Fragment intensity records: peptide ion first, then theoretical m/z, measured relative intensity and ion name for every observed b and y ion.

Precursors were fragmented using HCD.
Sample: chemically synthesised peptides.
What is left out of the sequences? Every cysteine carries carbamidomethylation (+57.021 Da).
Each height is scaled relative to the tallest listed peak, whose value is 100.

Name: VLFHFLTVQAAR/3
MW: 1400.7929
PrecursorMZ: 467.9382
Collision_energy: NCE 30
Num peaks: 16
175.119 18 y1
213.160 12 b2
246.156 11 y2
317.193 41 y3
445.252 100 y4
497.287 9 b4
521.793 25 y9^2+
544.320 24 y5
595.327 12 y10^2+
644.355 18 b5
645.368 29 y6
651.870 7 y11^2+
757.440 11 b6
758.452 21 y7
858.487 15 b7
905.520 30 y8

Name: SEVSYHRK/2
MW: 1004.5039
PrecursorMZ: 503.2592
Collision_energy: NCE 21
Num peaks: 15
147.113 5 y1
217.082 55 b2
303.214 7 y2
316.150 17 b3
345.688 11 y5^2+
395.222 100 y6^2+
403.182 7 b4
430.206 7 b7^2+
440.273 19 y3
459.743 8 y7^2+
603.336 18 y4
690.368 64 y5
703.305 5 b6
789.437 31 y6
859.406 7 b7

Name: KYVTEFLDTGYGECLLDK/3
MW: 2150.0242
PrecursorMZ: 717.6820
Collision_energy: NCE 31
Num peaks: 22
147.113 40 y1
262.140 33 y2
292.166 3 b2
375.224 23 y3
391.234 16 b3
488.308 13 y4
492.282 5 b4
498.755 3 b8^2+
499.237 10 y8^2+
621.324 24 b5
648.339 30 y5
768.393 48 b6
777.381 18 y6
834.403 100 y7
881.477 22 b7
996.504 22 b8
997.466 34 y8
1054.487 29 y9
1097.551 4 b9
1154.573 21 b10
1155.535 15 y10
1270.562 10 y11

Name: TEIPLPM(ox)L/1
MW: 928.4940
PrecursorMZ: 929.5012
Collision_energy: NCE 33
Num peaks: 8
231.098 8 b2
279.137 6 y2
344.182 3 b3
376.190 100 y3
441.234 6 b4
489.274 3 y4
586.327 13 y5
699.411 1 y6

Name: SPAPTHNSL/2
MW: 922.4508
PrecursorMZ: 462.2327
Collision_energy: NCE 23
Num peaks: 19
132.102 3 y1
185.092 45 b2
219.134 5 y2
256.129 47 b3
333.177 3 y3
334.672 8 y6^2+
353.169 11 b7^2+
370.190 25 y7^2+
396.685 27 b8^2+
418.717 57 y8^2+
454.230 9 b5
470.236 5 y4
571.283 4 y5
591.289 4 b6
668.336 100 y6
705.331 5 b7
739.373 57 y7
792.363 5 b8
836.426 3 y8

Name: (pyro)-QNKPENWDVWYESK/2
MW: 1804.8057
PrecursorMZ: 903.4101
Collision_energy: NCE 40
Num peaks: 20
147.113 32 y1
226.082 5 b2
234.145 100 y2
354.177 12 b3
363.187 29 y3
451.230 10 b4
526.251 44 y4
580.273 22 b5
678.299 3 y10^2+
694.315 13 b6
712.330 31 y5
811.398 9 y6
880.395 6 b7
926.425 6 y7
995.422 21 b8
1094.490 9 b9
1112.505 4 y8
1226.548 2 y9
1280.569 2 b10
1452.643 2 y11

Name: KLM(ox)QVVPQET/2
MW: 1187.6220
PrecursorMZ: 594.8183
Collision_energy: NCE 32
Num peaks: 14
120.066 15 y1
249.108 5 y2
308.678 2 b5^2+
358.212 4 b6^2+
377.167 4 y3
389.222 3 b3
474.219 64 y4
517.280 7 b4
573.288 6 y5
616.349 33 b5
715.417 100 b6
812.470 2 b7
940.528 14 b8
1069.571 2 b9

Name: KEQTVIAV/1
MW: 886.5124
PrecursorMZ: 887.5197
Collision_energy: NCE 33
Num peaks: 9
189.123 2 y2
258.145 34 b2
302.207 3 y3
386.203 44 b3
487.251 30 b4
586.320 100 b5
630.382 2 y6
699.404 68 b6
770.441 31 b7

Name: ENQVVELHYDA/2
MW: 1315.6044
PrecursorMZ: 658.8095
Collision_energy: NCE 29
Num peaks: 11
205.082 3 y2
244.093 14 b2
368.145 5 y3
372.151 37 b3
471.220 15 b4
505.204 42 y4
618.288 24 y5
747.331 54 y6
846.399 100 y7
945.468 41 y8
1073.526 11 y9

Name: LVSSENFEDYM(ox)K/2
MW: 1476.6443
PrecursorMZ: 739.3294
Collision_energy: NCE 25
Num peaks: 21
147.113 4 y1
213.160 48 b2
294.148 5 y2
300.192 10 b3
457.212 8 y3
516.266 3 b5
546.221 1 y8^2+
572.238 12 y4
589.737 2 y9^2+
630.309 2 b6
633.253 16 y10^2+
682.787 6 y11^2+
701.281 13 y5
777.378 1 b7
848.349 12 y6
962.392 19 y7
1021.447 2 b9
1091.435 9 y8
1178.467 18 y9
1265.499 100 y10
1364.568 3 y11

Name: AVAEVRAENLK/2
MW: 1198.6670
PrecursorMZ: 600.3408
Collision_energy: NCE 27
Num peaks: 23
147.113 62 y1
171.113 54 b2
242.150 20 b3
260.197 21 y2
371.193 12 b4
374.240 23 y3
415.248 22 y7^2+
470.261 3 b5
470.746 13 b9^2+
479.769 11 y8^2+
503.282 4 y4
515.288 73 y9^2+
527.288 5 b10^2+
564.822 29 y10^2+
574.320 6 y5
626.362 8 b6
730.421 14 y6
826.442 37 b8
829.489 24 y7
940.485 82 b9
958.532 27 y8
1029.569 100 y9
1053.569 96 b10

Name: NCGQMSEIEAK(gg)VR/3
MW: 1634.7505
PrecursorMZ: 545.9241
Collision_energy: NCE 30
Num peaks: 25
175.119 11 y1
258.666 1 y3^2+
274.187 15 y2
275.081 16 b2
294.185 4 y4^2+
332.102 3 b3
358.706 1 y5^2+
415.248 7 y6^2+
460.161 18 b4
479.769 1 y7^2+
516.325 23 y3
523.285 3 y8^2+
587.362 71 y4
588.806 2 y9^2+
591.201 13 b5
652.835 1 y10^2+
678.233 4 b6
681.346 3 y11^2+
716.405 100 y5
807.276 16 b7
829.489 30 y6
920.360 3 b8
958.532 9 y7
1045.564 10 y8
1176.604 4 y9

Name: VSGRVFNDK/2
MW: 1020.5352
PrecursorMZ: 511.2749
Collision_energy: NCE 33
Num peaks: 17
147.113 96 y1
187.108 12 b2
244.129 6 b3
262.140 30 y2
376.183 10 y3
400.230 16 b4
418.225 7 y7^2+
438.222 5 b8^2+
461.741 68 y8^2+
499.299 9 b5
523.251 8 y4
622.320 6 y5
646.367 23 b6
760.410 49 b7
835.442 34 y7
875.437 94 b8
922.474 100 y8